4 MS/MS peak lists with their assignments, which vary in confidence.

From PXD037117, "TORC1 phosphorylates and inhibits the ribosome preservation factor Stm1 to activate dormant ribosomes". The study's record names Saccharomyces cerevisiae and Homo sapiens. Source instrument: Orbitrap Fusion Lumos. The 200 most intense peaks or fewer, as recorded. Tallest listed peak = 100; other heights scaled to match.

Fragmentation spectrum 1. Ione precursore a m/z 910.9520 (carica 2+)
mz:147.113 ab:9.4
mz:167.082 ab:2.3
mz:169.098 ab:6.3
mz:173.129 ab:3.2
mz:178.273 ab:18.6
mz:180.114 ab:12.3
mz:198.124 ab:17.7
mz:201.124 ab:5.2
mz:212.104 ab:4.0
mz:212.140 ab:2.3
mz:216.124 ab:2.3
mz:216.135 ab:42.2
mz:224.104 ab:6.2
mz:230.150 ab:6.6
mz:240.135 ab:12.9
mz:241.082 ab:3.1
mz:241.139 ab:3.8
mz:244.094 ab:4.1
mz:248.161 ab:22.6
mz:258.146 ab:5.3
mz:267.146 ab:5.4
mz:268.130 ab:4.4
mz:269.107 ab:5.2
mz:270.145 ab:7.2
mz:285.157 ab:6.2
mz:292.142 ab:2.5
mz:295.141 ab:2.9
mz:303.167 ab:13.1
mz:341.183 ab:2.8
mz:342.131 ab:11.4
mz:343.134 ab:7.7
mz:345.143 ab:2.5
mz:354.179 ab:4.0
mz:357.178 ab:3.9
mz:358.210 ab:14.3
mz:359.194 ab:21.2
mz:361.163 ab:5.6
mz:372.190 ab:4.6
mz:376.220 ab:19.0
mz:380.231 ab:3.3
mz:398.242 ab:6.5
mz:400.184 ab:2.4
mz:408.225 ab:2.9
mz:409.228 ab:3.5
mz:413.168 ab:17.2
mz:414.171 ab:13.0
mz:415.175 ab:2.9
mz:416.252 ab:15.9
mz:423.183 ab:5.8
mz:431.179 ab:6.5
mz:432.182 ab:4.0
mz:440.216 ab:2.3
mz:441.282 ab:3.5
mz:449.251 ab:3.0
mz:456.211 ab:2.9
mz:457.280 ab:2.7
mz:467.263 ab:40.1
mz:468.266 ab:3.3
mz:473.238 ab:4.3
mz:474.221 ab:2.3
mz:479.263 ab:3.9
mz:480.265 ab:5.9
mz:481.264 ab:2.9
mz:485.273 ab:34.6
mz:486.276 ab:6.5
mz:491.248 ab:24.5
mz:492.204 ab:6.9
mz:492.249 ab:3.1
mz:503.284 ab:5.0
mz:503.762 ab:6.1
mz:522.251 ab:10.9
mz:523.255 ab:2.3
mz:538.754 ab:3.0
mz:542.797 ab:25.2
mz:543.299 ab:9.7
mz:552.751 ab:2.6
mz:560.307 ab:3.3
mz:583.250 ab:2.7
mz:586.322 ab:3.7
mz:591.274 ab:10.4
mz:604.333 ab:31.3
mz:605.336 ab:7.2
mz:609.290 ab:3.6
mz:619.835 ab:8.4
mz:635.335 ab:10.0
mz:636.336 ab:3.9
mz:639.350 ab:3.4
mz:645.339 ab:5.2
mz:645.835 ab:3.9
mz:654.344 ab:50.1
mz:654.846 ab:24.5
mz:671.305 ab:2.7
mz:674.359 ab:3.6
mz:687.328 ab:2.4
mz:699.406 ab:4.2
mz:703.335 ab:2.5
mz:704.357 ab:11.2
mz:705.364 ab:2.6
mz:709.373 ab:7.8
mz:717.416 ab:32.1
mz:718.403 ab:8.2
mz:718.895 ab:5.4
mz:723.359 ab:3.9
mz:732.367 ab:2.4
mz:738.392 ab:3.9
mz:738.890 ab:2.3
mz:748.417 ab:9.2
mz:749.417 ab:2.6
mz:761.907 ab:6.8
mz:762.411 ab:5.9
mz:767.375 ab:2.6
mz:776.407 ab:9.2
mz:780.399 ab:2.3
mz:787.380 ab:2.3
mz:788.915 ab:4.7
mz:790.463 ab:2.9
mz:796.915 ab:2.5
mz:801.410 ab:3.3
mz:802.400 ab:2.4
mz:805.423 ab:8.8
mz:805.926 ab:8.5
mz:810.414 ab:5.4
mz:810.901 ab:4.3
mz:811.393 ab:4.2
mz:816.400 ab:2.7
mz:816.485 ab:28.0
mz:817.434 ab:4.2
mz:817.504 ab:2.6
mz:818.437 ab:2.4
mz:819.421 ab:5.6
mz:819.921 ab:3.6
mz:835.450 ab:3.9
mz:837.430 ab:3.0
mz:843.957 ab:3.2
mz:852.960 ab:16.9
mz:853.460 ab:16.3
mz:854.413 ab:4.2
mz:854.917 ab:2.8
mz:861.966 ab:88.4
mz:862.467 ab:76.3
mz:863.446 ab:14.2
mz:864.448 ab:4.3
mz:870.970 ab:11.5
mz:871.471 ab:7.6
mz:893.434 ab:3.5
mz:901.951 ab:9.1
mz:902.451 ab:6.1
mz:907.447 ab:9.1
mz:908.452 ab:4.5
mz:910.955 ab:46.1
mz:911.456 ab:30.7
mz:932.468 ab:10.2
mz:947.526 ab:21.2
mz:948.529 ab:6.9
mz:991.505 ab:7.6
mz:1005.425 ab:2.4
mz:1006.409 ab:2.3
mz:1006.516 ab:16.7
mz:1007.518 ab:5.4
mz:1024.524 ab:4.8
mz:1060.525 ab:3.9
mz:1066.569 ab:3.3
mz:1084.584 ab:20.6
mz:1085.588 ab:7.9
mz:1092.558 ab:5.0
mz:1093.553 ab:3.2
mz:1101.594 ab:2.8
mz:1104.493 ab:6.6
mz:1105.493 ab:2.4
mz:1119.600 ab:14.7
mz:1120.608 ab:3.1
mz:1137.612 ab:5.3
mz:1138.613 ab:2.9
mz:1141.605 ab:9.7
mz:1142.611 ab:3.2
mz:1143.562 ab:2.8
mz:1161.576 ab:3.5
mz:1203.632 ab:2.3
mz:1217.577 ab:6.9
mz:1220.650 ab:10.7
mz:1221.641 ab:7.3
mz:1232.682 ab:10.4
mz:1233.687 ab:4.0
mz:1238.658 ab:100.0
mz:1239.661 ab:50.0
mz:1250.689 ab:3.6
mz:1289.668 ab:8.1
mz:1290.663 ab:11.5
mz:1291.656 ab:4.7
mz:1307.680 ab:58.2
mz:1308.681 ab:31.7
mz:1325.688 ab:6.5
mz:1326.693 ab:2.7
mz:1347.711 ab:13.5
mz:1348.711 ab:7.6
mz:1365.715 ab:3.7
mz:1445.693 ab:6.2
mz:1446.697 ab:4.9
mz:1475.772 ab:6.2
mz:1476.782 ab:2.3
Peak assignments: 147.113 (y1), 173.129 (a2), 198.124 (internal SK-H2O), 201.124 (b2), 216.135 (internal SK), 230.150 (y2-H2O), 244.094 (internal DQ), 248.161 (y2), 269.107 (internal HM), 270.145 (b3-H2O), 285.157 (internal SSK-H2O), 292.142 (internal PGH), 303.167 (internal SSK), 345.143 (internal DQT), 357.178 (internal LDQ), 358.210 (y3-H2O), 359.194 (y3-NH3), 376.220 (y3), 398.242 (b4-H2O), 416.252 (b4), 423.183 (internal PGHM), 457.280 (internal MVIL), 473.238 (y4-H2O), 474.221 (y4-NH3), 481.264 (internal HMVI), 485.273 (b5-H3PO4), 486.276 (b5-H3PO4 M+1), 491.248 (y4), 492.249 (y4 M+1), 503.762 (b10-H3PO4++), 522.251 (internal PGHMV), 523.255 (internal PGHMV M+1), 542.797 (y9++), 543.299 (y9++ M+1), 552.751 (b10++), 560.307 (b11-H3PO4++), 583.250 (b5), 586.322 (y5-H2O), 604.333 (y5), 605.336 (y5 M+1), 609.290 (b11++), 619.835 (y11++), 635.335 (internal PGHMVI), 636.336 (internal PGHMVI M+1), 639.350 (b7-H3PO4), 654.344 (y12-H3PO4++), 654.846 (y12-H3PO4++ M+1), 674.359 (b13-H3PO4++), 699.406 (y6-H2O), 703.335 (y12++), 717.416 (y6), 738.392 (b14-H3PO4++), 738.890 (b14-H3PO4++ M+1), 761.907 (y14-H3PO4++), 762.411 (y14-H3PO4++ M+1), 767.375 (y13++), 776.407 (b8-H3PO4), 787.380 (b14++), 788.915 (b15-H3PO4++), 805.423 (y15-H3PO4++), 805.926 (y15-H3PO4++ M+1), 810.901 (y14++), 811.393 (y14++ M+1), 816.485 (y7), 854.413 (y15++), 854.917 (y15++ M+1), 861.966 (parent-H3PO4++), 862.467 (parent-H3PO4++ M+1), 901.951 (parent-H2O++), 902.451 (parent-H2O++ M+1), 907.447 (b9-H3PO4), 908.452 (b9-H3PO4 M+1), 910.955 (parent++), 911.456 (parent++ M+1), 947.526 (y8), 948.529 (y8 M+1), 1005.425 (b9), 1006.516 (b10-H3PO4), 1007.518 (b10-H3PO4 M+1), 1066.569 (y9-H2O), 1084.584 (y9), 1085.588 (y9 M+1), 1104.493 (b10), 1105.493 (b10 M+1), 1119.600 (b11-H3PO4), 1120.608 (b11-H3PO4 M+1), 1141.605 (y10), 1142.611 (y10 M+1), 1217.577 (b11), 1220.650 (y11-H2O), 1221.641 (y11-H2O M+1), 1232.682 (b12-H3PO4), 1233.687 (b12-H3PO4 M+1), 1238.658 (y11), 1239.661 (y11 M+1), 1307.680 (y12-H3PO4), 1308.681 (y12-H3PO4 M+1), 1347.711 (b13-H3PO4), 1348.711 (b13-H3PO4 M+1), 1445.693 (b13), 1446.697 (b13 M+1), 1475.772 (b14-H3PO4), 1476.782 (b14-H3PO4 M+1)
ID: ISSKS(ph)PGHMVILDQTK, 98%

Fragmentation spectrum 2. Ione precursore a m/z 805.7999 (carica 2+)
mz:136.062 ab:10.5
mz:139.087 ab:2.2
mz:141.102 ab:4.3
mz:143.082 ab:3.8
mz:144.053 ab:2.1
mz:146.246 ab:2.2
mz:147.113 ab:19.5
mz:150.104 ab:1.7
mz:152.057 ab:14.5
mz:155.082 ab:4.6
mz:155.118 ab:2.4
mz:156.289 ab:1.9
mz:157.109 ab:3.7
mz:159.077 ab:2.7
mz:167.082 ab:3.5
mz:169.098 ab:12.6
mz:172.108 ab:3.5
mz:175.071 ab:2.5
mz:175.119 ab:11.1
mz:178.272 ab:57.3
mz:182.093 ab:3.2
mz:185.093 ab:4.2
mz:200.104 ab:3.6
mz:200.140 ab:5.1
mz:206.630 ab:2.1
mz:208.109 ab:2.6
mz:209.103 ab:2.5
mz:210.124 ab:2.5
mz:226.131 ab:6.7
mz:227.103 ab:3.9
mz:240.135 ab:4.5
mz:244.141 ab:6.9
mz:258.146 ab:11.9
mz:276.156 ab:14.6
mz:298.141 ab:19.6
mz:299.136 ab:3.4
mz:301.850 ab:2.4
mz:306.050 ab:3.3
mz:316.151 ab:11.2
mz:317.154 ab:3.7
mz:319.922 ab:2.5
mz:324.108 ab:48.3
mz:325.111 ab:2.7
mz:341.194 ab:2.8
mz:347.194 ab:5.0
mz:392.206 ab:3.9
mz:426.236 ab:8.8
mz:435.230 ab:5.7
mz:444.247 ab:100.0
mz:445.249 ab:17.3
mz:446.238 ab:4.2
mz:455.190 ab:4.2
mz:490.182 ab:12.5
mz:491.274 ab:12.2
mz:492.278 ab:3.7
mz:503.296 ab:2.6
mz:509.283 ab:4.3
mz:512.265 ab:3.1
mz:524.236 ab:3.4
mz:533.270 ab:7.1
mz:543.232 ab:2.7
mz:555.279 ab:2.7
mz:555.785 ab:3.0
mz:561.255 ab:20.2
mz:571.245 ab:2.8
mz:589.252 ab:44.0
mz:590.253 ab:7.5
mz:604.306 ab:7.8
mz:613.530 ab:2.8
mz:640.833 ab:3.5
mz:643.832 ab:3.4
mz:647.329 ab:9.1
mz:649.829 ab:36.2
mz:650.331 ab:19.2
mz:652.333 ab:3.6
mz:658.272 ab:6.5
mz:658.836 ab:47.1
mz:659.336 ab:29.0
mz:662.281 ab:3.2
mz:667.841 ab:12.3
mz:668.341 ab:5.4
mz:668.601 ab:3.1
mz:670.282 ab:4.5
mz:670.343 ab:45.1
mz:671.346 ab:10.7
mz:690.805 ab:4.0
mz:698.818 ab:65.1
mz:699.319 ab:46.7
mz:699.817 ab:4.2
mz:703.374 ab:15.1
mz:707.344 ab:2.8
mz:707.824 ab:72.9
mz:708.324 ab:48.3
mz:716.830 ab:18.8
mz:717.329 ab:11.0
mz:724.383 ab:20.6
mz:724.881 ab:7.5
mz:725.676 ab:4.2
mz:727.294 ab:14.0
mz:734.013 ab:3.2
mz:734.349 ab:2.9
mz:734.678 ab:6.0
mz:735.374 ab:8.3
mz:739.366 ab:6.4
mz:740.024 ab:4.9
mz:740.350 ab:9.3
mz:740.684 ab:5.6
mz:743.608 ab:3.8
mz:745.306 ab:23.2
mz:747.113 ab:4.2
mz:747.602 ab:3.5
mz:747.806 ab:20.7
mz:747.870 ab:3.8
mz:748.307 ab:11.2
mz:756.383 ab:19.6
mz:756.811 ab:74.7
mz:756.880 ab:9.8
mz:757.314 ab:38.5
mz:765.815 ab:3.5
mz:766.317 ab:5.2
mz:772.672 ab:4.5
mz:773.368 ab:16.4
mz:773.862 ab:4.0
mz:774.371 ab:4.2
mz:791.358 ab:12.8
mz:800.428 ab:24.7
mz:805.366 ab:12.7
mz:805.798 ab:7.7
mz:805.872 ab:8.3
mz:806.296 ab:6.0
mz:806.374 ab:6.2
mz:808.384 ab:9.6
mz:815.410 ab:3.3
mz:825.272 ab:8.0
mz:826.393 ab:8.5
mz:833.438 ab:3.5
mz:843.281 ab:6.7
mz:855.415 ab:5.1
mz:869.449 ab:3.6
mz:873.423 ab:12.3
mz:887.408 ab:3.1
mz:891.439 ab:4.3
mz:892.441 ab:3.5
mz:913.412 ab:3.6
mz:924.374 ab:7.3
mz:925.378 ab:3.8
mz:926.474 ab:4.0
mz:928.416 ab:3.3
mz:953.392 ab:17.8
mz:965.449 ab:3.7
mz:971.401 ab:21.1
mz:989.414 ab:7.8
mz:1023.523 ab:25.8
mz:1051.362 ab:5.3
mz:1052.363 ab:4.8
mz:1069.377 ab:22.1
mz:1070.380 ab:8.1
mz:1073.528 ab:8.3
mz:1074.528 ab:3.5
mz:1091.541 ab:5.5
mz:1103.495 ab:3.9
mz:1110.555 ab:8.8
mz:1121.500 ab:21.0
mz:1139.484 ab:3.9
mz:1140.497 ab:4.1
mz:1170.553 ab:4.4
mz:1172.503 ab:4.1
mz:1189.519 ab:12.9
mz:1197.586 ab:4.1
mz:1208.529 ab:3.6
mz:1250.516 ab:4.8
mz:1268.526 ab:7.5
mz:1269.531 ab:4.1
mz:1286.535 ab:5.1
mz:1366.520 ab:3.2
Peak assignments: 147.113 (y1), 226.131 (b2-H3PO4), 258.146 (y2-H2O), 276.156 (y2), 298.141 (internal EPA), 324.108 (b2), 325.111 (b2 M+1), 347.194 (y3), 426.236 (y4-H2O), 444.247 (y4), 445.249 (y4 M+1), 490.182 (b4-H3PO4), 524.236 (internal PEPAE), 555.279 (y5-H2O), 589.252 (b5-H3PO4), 590.253 (b5-H3PO4 M+1), 652.333 (y6-H2O), 670.343 (y6), 671.346 (y6 M+1), 739.366 (y7-H3PO4), 756.811 (parent-H3PO4++), 757.314 (parent-H3PO4++ M+1), 805.798 (parent++), 806.296 (parent++ M+1), 826.393 (y8-H3PO4), 843.281 (b7-H3PO4), 924.374 (y8), 925.378 (y8 M+1), 1069.377 (b9-H3PO4), 1070.380 (b9-H3PO4 M+1), 1189.519 (y11-H3PO4), 1366.520 (b12-H3PO4)
ID: RS(ph)PS(ph)VSS(ph)PEPAEK, 80% or RS(ph)PS(ph)VS(ph)SPEPAEK, 15%
These differ only in where the modification sits.

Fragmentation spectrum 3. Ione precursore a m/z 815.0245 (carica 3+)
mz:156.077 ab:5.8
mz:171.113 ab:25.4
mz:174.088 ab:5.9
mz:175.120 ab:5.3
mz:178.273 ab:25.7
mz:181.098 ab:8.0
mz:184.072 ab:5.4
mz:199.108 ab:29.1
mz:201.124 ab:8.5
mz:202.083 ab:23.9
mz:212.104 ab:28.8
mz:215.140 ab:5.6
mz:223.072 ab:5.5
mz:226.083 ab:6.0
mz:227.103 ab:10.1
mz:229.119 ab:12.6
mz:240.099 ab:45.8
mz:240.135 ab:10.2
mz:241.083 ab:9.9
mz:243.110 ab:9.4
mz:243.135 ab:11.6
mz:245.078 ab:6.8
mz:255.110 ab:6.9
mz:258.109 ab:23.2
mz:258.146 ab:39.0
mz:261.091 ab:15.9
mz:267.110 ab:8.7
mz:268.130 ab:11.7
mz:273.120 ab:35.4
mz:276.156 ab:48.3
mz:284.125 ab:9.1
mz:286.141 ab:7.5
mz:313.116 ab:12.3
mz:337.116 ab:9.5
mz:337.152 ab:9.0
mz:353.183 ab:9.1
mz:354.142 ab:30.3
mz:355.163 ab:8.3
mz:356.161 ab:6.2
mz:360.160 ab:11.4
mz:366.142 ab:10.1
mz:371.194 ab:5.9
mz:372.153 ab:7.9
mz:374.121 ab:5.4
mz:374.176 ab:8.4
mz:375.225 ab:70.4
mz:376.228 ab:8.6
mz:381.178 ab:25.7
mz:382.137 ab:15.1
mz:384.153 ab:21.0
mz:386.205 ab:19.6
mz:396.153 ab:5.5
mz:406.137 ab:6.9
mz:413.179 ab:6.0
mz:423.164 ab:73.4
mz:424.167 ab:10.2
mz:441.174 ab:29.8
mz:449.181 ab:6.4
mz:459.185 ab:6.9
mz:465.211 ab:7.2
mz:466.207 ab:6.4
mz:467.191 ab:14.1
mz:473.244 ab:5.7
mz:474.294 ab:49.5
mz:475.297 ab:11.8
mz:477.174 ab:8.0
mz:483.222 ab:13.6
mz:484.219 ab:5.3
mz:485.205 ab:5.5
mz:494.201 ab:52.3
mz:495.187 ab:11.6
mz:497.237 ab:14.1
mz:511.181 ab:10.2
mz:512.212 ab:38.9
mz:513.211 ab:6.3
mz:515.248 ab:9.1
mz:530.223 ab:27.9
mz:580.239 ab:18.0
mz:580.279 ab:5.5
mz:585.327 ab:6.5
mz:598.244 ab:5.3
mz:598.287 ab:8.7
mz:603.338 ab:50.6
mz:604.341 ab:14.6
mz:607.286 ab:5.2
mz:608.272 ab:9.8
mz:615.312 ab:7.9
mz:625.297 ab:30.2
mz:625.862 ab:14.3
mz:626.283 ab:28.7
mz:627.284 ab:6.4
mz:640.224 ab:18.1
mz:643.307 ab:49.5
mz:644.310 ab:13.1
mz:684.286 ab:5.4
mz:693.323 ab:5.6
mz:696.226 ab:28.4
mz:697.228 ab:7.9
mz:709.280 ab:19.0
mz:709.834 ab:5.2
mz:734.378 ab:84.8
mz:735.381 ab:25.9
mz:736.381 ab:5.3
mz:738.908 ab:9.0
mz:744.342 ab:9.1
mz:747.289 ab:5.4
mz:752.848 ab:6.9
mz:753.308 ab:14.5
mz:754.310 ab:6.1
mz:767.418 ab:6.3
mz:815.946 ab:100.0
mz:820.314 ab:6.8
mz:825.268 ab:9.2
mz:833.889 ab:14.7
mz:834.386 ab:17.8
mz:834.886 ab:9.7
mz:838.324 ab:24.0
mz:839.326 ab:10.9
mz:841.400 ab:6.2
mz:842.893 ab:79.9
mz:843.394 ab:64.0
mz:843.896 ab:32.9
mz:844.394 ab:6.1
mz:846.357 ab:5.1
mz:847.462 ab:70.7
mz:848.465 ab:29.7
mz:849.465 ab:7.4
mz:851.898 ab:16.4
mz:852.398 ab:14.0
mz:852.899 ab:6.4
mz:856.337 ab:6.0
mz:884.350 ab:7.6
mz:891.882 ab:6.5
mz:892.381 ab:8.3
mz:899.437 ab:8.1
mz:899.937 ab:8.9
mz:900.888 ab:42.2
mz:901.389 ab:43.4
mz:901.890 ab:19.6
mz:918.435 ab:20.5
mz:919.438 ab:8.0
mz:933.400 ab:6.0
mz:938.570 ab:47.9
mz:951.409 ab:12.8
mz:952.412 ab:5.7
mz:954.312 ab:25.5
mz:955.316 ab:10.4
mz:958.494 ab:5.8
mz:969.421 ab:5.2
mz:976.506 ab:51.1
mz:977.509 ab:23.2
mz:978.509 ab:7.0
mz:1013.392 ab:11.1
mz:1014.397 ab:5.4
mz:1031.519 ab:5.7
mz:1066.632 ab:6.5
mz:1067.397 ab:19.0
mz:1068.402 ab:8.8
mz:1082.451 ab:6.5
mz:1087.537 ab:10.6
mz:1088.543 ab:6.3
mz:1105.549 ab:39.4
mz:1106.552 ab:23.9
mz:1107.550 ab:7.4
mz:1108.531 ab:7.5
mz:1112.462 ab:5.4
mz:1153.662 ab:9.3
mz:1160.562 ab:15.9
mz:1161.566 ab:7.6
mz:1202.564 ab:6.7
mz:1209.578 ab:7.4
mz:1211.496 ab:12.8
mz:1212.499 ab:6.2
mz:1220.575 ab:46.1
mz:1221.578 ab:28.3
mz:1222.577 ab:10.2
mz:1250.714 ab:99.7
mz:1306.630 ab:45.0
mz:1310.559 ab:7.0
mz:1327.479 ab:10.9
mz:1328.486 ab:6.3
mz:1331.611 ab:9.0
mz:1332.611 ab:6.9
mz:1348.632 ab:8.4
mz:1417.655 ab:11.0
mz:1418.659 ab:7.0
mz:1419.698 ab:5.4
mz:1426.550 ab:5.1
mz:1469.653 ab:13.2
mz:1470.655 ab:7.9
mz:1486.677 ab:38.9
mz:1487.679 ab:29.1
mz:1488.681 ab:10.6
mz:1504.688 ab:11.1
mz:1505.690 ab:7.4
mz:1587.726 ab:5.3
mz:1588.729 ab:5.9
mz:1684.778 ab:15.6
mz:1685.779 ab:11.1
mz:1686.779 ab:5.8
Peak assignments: 171.113 (internal PT-CO), 174.088 (internal NS-CO), 181.098 (internal PT-H2O), 184.072 (internal NS-H2O), 199.108 (internal PT), 201.124 (internal EV-CO), 202.083 (internal NS), 215.140 (internal EL-CO), 229.119 (internal EV), 240.099 (b2-H2O), 241.083 (b2-NH3), 243.110 (internal QN), 243.135 (internal EL), 245.078 (internal DE), 255.110 (internal NSA-H2O), 258.109 (b2), 258.146 (y2-H2O), 261.091 (internal ME), 273.120 (internal NSA), 276.156 (y2), 354.142 (b3-H2O), 356.161 (internal ELM-H2O), 360.160 (internal MEV), 372.153 (b3), 374.121 (internal DEE), 374.176 (internal ELM), 375.225 (y3), 376.228 (y3 M+1), 386.205 (internal NSAL), 441.174 (b4-H2O), 459.185 (b4), 473.244 (internal LMEV), 474.294 (y4), 475.297 (y4 M+1), 512.212 (b5-H2O), 513.211 (b5-H2O M+1), 530.223 (b5), 585.327 (y5-H2O), 603.338 (y5), 604.341 (y5 M+1), 615.312 (a6), 625.297 (b6-H2O), 626.283 (b6-NH3), 627.284 (b6-NH3 M+1), 643.307 (b6), 644.310 (b6 M+1), 696.226 (internal PTS(ph)SQD), 697.228 (internal PTS(ph)SQD M+1), 734.378 (y6), 735.381 (y6 M+1), 736.381 (y6 M+2), 752.848 (y13-H3PO4++), 847.462 (y7), 848.465 (y7 M+1), 849.465 (y7 M+2), 851.898 (y15-H3PO4++), 852.398 (y15-H3PO4++ M+1), 852.899 (y15-H3PO4++ M+2), 891.882 (y15-H2O++), 892.381 (y15-NH3++), 900.888 (y15++), 901.389 (y15++ M+1), 901.890 (y15++ M+2), 958.494 (y8-H2O), 976.506 (y8), 977.509 (y8 M+1), 978.509 (y8 M+2), 1087.537 (y9-H2O), 1088.543 (y9-H2O M+1), 1105.549 (y9), 1106.552 (y9 M+1), 1107.550 (y9 M+2), 1108.531 (y20-H3PO4++), 1202.564 (y10-H2O), 1220.575 (y10), 1221.578 (y10 M+1), 1222.577 (y10 M+2), 1331.611 (y11-NH3), 1332.611 (y11-NH3 M+1), 1348.632 (y11), 1417.655 (y12-H2O), 1418.659 (y12-H2O M+1), 1504.688 (y13-H3PO4), 1505.690 (y13-H3PO4 M+1)
ID: EQNSALPTS(ph)SQDEELMEVVEK, 45% or EQNSALPTSS(ph)QDEELMEVVEK, 40% or EQNSALPT(ph)SSQDEELMEVVEK, 10%
These differ only in where the modification sits.

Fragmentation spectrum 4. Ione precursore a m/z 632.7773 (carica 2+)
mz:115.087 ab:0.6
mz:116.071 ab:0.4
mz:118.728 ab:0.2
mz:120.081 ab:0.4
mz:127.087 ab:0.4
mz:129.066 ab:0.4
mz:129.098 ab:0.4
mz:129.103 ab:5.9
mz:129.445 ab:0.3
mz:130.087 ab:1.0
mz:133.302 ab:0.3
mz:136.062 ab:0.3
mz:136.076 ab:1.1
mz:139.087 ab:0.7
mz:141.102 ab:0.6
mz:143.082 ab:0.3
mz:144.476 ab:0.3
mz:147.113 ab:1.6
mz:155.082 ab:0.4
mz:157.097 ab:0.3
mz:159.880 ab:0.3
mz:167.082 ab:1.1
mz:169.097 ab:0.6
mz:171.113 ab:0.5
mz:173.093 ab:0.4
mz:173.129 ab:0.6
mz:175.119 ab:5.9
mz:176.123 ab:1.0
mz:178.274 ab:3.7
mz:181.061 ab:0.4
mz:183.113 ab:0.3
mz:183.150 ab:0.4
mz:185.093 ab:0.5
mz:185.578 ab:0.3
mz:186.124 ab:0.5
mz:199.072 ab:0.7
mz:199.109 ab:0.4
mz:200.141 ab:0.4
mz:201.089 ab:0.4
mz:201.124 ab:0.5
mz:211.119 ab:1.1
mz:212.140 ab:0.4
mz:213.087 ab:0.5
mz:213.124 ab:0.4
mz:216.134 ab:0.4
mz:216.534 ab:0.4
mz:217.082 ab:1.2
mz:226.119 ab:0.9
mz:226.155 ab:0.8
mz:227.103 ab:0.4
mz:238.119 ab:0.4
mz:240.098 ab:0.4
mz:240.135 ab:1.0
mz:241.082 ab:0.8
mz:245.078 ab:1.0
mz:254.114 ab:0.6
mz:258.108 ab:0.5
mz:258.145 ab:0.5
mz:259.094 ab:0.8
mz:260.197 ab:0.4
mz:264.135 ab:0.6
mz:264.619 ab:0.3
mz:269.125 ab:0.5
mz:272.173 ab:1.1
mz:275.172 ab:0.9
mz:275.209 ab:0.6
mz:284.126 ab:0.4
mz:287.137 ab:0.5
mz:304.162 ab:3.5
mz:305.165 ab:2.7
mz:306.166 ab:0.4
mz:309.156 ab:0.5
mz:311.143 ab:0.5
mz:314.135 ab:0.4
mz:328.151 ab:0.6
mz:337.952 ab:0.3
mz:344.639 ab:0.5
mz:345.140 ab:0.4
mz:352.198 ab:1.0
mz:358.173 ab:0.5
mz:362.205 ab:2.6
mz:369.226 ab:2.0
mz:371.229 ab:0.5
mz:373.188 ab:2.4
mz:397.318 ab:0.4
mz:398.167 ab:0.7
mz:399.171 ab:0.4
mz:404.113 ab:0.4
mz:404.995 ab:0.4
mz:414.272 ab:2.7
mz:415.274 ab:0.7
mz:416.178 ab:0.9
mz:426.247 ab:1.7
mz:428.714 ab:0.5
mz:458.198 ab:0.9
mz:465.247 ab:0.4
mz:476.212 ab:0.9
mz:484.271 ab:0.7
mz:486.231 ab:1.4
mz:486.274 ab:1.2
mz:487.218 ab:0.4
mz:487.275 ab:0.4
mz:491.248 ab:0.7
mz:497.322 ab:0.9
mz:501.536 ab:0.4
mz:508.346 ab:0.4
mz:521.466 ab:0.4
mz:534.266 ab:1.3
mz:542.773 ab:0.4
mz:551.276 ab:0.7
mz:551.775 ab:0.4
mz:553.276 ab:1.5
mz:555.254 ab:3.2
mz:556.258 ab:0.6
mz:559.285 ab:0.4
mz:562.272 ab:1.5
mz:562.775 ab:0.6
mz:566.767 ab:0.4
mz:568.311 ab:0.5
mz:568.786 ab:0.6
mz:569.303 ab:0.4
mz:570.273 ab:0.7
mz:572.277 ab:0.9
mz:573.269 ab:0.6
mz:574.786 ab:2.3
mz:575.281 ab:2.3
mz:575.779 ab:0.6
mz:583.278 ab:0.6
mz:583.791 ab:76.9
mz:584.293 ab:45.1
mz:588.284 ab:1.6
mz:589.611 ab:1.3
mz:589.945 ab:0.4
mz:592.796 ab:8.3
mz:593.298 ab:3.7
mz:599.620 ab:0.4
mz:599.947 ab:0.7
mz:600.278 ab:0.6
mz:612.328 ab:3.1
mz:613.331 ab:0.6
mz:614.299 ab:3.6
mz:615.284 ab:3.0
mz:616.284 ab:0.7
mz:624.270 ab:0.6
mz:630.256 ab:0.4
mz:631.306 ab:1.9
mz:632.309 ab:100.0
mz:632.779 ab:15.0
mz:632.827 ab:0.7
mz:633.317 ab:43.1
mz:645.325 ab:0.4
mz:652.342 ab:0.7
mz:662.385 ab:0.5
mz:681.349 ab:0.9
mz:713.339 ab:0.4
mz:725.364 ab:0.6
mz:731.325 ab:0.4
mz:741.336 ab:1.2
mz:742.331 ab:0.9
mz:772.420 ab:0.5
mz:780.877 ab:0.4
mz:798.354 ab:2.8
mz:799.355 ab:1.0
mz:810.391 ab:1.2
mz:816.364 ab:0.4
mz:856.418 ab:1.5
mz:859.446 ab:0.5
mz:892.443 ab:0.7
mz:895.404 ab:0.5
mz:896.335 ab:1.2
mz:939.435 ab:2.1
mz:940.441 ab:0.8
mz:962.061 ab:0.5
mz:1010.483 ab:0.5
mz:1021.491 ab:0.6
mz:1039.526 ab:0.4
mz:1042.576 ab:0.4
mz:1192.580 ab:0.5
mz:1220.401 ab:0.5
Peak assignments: 127.087 (internal GP-CO), 155.082 (internal GP), 175.119 (y1), 176.123 (y1 M+1), 211.119 (b2-NH3), 241.082 (internal EE-H2O), 259.094 (internal EE), 272.173 (y2), 352.198 (y3-NH3), 369.226 (y3), 426.247 (y4), 486.231 (b4), 555.254 (b5-H3PO4), 556.258 (b5-H3PO4 M+1), 583.791 (parent-H3PO4++), 584.293 (parent-H3PO4++ M+1), 612.328 (y5), 613.331 (y5 M+1), 624.270 (parent-NH3++), 632.779 (parent++), 681.349 (y6-H3PO4), 741.336 (b6-H3PO4), 742.331 (b6-H3PO4 M+1), 798.354 (b7-H3PO4), 799.355 (b7-H3PO4 M+1), 810.391 (y7-H3PO4), 895.404 (b8-H3PO4), 896.335 (b7), 939.435 (y8-H3PO4), 940.441 (y8-H3PO4 M+1)
ID: AREES(ph)WGPPR, 99%